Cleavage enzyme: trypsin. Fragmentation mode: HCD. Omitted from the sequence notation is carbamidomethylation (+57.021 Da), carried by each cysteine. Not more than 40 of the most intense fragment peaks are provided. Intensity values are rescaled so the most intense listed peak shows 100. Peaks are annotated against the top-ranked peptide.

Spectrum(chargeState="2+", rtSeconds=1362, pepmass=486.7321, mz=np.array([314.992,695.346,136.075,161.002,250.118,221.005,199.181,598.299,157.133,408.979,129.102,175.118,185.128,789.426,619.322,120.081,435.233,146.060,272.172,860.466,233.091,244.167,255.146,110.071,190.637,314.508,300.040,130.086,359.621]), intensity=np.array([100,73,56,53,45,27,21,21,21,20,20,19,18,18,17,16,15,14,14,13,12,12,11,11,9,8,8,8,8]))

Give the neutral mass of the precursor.
971.450 Da [(m/z − 1.00728) × 2].

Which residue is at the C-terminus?
That is arginine (R).

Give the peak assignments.
175.118 is y(1) +R, 272.172 is y(2) +P, 435.233 is y(3) +Y, 598.299 is y(4) +Y, 695.346 is y(5) +P, 255.146 is y(2)-NH3, 250.118 is a(2), 136.075 is imm Y

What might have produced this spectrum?
NYPYYPR
P(correct): 99%
Could also be: n/a